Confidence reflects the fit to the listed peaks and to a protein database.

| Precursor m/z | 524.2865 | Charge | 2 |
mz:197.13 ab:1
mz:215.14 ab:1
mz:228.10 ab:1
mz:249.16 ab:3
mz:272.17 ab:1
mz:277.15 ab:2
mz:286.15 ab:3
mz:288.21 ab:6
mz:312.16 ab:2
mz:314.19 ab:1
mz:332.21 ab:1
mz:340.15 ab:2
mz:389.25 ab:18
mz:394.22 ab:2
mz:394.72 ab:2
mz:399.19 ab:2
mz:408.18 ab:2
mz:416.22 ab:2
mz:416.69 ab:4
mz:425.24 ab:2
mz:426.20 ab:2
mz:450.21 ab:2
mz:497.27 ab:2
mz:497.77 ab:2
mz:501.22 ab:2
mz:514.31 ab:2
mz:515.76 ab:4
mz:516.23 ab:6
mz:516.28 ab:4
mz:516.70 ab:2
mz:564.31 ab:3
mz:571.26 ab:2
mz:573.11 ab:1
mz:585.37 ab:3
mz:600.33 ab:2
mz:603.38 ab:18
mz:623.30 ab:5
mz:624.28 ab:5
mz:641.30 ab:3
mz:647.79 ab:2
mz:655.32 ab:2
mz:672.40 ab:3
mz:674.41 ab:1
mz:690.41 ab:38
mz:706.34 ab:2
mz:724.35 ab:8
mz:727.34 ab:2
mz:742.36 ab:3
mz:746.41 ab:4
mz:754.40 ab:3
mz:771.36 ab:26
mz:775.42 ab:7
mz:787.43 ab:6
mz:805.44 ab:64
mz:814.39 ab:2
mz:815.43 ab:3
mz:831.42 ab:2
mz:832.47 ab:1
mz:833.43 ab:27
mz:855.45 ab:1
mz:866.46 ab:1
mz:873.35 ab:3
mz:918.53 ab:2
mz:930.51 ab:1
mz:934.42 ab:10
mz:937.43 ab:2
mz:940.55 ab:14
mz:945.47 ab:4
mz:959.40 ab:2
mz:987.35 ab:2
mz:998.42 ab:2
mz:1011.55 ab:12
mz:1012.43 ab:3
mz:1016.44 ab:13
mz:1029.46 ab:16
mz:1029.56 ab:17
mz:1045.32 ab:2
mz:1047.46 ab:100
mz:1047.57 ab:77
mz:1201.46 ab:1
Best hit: ELDSK[hydroxyisobutyryl]TIR (confidence 0.90)
Molecular formula: C44H78N12O17 | Precursor mass error: -2.2 ppm | Intensity explained: 40% | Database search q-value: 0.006 | Protein: Double-strand-break repair protein rad21 homolog (Rad21, Q61550) | Organism: Mus musculus | Order taken from the database: I7-R8
Peak labels: 215.14 is a2, 288.21 is y2, 340.15 is b3-18, 389.25 is y3, 394.22 is y6-18(2+), 394.72 is y6-18(2+) isotope, 585.37 is y4-18, 603.38 is y4, 672.40 is y5-18, 690.41 is y5, 742.36 is b6-18, 787.43 is y6-18, 805.44 is y6, 855.45 is b7-18, 918.53 is y7, 1047.57 is precursor

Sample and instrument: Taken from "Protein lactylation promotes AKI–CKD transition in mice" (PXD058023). The sample originates from Mus musculus. Sample conditions: material: kidney. Protease used: trypsin. Note that the instrument was timsTOF Pro. Processing: isotope clusters collapsed and converted to charge 1; other peaks left as measured.